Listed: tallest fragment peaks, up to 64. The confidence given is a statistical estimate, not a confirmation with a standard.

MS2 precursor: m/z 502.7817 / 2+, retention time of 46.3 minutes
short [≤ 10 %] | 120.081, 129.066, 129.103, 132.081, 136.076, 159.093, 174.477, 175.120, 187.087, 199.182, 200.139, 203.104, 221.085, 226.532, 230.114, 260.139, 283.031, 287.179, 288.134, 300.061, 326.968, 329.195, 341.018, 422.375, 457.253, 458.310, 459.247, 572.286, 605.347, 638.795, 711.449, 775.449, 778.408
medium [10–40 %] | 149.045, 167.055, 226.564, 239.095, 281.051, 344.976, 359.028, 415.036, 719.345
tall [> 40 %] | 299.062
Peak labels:
m/z 175.12: y1 +R
m/z 458.31: y4 +ILG
m/z 605.35: y5 +M(ox)
m/z 775.45: y7 +GL
m/z 230.11: b2 +TQ
m/z 711.45: y7-CH4SO
Leading candidate: TQGLM(ox)ILGR (very likely)
Mods: oxidation on M5
Molecular formula: C42H77N13O13S
Error: +0.4 ppm
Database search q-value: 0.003

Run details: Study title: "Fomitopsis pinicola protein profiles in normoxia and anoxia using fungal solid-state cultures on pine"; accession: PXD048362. The sample was obtained from Fomitopsis pinicola. Proteolytic enzyme: trypsin. For these measurements the instrument was Orbitrap Exploris 480.